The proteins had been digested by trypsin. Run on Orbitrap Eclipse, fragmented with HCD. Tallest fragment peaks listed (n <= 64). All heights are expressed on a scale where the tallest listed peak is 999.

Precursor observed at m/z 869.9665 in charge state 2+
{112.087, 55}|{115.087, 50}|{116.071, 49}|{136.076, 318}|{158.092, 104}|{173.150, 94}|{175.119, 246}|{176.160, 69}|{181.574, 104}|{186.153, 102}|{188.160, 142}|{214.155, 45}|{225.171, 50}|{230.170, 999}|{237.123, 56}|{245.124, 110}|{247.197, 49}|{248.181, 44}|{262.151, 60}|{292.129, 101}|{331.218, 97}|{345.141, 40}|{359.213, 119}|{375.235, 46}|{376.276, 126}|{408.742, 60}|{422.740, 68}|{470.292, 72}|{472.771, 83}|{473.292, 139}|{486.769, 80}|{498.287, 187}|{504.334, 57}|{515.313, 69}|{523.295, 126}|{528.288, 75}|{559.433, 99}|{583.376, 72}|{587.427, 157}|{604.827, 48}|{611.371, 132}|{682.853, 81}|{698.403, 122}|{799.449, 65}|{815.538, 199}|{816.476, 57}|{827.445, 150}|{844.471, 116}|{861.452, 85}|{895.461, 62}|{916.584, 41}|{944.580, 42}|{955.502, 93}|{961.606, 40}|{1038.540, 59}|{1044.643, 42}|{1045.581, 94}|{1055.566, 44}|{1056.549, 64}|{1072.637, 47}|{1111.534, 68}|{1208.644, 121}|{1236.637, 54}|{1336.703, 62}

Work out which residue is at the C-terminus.
Arginine [R].

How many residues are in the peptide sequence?
Peptide length = 12 residues.

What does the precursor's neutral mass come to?
1737.918 Da, from (m/z − 1.00728) × 2.

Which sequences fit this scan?
1) [TMT6plex]-ERISEQTYQLSR (very strong, 99%)

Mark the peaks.
whole tag (230.170); Imm-Y (136.076); y1 (175.119); b2-NH3 (498.287); b5-NH3 (827.445); b3-NH3 (611.371); b4-NH3 (698.403); a8 (1208.644); b1 (359.213); b5 (844.471); y2-NH3 (245.124); y1-NH3 (158.092); a1 (331.218); b6-NH3 (955.502); p-NH3(2+) (861.452); b9(2+) (682.853); b6(2+) (486.769); b7-H2O(2+) (528.288); b2 (515.313); y9 (1111.534); b7-NH3 (1056.549); y7 (895.461); y2 (262.151); a5 (816.476); Imm-R-NH3 (112.087); b8 (1236.637); y3 (375.235); b7-H2O (1055.566); internal-SEQ (345.141)

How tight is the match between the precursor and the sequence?
Taking 869.9679 as the calculated m/z, the error equals -1.6 ppm.

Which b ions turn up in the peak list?
b1, b2, b5, b6, b8 and b9.

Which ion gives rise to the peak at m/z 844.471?
m/z 844.471 corresponds to b5, i.e. the first 5 residues (ERISE), charge 1+.

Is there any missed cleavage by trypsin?
The count is 1, after R2.